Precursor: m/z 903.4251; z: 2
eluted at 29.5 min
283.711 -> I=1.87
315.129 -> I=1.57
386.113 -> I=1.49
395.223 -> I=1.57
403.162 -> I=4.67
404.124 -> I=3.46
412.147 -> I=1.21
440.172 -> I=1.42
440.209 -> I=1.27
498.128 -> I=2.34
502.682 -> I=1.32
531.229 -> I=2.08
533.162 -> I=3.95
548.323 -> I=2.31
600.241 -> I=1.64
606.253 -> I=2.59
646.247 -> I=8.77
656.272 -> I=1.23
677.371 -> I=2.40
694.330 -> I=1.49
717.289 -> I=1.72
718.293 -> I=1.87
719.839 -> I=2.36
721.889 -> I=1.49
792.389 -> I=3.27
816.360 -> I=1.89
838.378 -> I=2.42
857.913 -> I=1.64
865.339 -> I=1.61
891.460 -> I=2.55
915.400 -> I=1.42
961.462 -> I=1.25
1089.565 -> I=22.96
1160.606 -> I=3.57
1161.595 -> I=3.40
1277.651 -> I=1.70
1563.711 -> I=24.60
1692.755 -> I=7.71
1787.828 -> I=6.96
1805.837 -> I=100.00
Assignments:
int QDA 315.129
b3 403.162
int C[Carbamidomethyl]QD 404.124
b4 531.229
y4 548.323
b5 646.247
y5 677.371
b6 717.289
y6 792.389
y14-NH3^2 838.378
y7 891.460
b8 915.400
y9 1089.565
y10 1160.606
y13 1563.711
y14 1692.755
precursor 1805.837
Call: IEC[Carbamidomethyl]QDAPTVDEC[Carbamidomethyl]IKK
Estimated confidence: 99%
Lower-ranked matches: none
Modifications: carbamidomethylation on C3 and carbamidomethylation on C12 | Mass error: +1.2 ppm | Backbone bonds with an ion: 10 of 14 | Residues whose order the peaks leave open: P7-T8, C12-K15

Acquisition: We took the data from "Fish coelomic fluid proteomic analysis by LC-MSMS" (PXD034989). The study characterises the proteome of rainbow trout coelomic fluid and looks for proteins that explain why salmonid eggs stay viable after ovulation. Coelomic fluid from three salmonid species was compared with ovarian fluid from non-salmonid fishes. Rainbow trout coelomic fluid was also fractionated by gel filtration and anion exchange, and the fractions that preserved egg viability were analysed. The proteins were cleaved with trypsin. Measurements were performed with timsTOF Pro as the instrument.